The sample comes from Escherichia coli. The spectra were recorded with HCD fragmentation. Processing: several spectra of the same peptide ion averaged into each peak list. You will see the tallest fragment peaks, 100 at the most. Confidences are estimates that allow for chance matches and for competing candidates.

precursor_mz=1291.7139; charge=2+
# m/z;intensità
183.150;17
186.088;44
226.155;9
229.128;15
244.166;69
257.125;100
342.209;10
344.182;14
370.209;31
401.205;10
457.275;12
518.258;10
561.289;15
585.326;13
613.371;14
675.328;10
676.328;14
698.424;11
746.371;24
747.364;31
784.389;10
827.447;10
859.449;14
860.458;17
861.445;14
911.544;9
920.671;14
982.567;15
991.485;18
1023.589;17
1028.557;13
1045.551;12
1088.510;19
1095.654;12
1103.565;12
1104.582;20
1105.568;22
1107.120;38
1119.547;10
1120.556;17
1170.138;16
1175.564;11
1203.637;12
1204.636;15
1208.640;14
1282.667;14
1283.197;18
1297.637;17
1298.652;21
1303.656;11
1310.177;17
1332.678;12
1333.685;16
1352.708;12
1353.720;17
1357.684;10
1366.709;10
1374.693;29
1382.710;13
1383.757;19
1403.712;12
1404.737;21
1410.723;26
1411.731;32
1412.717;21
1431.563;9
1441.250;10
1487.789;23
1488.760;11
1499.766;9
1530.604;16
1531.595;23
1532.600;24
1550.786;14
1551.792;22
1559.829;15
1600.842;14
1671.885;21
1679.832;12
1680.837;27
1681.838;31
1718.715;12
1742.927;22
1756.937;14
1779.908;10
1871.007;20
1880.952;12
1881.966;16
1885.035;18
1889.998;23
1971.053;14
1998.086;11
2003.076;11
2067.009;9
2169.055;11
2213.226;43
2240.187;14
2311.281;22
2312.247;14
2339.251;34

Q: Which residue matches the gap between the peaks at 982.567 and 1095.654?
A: A difference of 113.087 is observed; it matches leucine or isoleucine (L/I), residue mass 113.084.

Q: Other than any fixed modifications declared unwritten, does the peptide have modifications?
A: Yes. Modification list: a sodium ion in place of a proton on E15.

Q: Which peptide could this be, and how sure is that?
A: NAALPILFAALLAEEPVEIQNVPK with a sodium ion in place of a proton (+21.982 Da) (unlocalised)
Confidence: near certain

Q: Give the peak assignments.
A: {"b2": 186.088, "y2-H2O": 226.155, "a3": 229.128, "y2": 244.166, "b3": 257.125, "a4": 342.209, "b4": 370.209, "y4": 457.275, "y5": 585.326, "int. PILFAA": 613.371, "y6": 698.424, "y7": 827.447, "b9": 911.544, "b10": 982.567, "y9": 1023.589, "b11": 1095.654, "y20²⁺": 1107.120, "parent-NH3²⁺": 1283.197, "y11": 1303.656, "y12-NH3": 1357.684, "y12": 1374.693, "y13": 1487.789, "b15": 1559.829, "y14": 1600.842, "y15": 1671.885, "y16": 1742.927, "b18": 1885.035, "y17": 1889.998, "b19": 1998.086, "y18": 2003.076, "y20": 2213.226, "b21": 2240.187, "a22": 2311.281, "a22+i": 2312.247, "b22": 2339.251}